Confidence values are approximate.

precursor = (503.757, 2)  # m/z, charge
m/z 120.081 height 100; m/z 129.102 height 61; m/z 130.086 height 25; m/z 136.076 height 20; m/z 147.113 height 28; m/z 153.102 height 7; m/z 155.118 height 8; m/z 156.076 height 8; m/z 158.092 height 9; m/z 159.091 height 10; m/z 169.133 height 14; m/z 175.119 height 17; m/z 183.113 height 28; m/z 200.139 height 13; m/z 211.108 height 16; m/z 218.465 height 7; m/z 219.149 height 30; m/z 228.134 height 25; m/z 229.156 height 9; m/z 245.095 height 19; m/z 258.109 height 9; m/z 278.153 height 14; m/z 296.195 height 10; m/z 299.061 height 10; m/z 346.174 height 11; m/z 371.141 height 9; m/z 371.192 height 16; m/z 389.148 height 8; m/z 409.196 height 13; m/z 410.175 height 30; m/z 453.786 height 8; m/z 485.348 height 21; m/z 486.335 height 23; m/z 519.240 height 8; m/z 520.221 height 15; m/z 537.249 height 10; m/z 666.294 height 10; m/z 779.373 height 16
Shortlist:
- LNLEQMMK | high
Molecular formula: C42H75N11O13S2
Matched intensity: 41%
Bonds covered: 6 of 7
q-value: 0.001
Measured neutral mass: 1005.499 Da
Stretches of unproven order: L1-N2
Matched peaks:
* 129.102 = y1-H2O
* 130.086 = y1-NH3
* 147.113 = y1
* 200.139 = a2
* 211.108 = b2-NH3
* 228.134 = b2
* 278.153 = y2
* 371.141 = int. EQM-H2O
* 371.192 = int. LEQ
* 389.148 = int. EQM
* 409.196 = y3
* 519.240 = y4-H2O
* 520.221 = y4-NH3
* 537.249 = y4
* 666.294 = y5
* 779.373 = y6

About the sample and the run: Sample details: material: conidial surface peptides (trypsin shaving); medium: potato dextrose agar. Cleaved with trypsin. For these measurements the instrument was Q Exactive HF.